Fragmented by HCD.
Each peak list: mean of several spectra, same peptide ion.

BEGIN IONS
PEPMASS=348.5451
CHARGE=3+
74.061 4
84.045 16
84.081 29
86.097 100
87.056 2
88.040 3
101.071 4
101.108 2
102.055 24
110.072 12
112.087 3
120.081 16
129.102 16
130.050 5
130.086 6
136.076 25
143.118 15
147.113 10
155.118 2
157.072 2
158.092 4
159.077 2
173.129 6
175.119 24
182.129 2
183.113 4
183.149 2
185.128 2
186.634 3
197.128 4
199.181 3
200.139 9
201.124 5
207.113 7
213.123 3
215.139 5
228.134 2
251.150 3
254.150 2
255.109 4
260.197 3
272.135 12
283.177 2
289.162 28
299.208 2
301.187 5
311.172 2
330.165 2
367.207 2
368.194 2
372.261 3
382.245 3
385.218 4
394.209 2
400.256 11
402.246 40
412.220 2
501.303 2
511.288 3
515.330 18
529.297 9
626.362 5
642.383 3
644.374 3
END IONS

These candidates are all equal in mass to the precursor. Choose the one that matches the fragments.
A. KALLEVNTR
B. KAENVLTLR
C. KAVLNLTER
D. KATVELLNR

Answer D: KATVELLNR. Ion matches (b and y): 2 for A, 2 for B, 3 for C and 10 for D.

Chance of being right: 0.99
Annotated peaks: imm(L/I) 86.097, y3 402.246, imm(K-NH3) 84.081, y2 289.162, imm(E) 102.055, y1 175.119, y4 515.330, imm(E-H2O) 84.045, y2-NH3 272.135, b4 400.256, b2 200.139, b5 529.297, int. TV-CO 173.129, b3 301.187, y5-H2O 626.362, int. TV 201.124, imm(T) 74.061, b2-NH3 183.113, y1-NH3 158.092, y3-NH3 385.218, b5-H2O 511.288, a4 372.261, b4-H2O 382.245, imm(R-NH3) 112.087, y5 644.374, b6 642.383, b3-H2O 283.177, a5 501.303, int. LN 228.134, int. TVE 330.165, b2-H2O 182.129, imm(N) 87.056, a1 101.108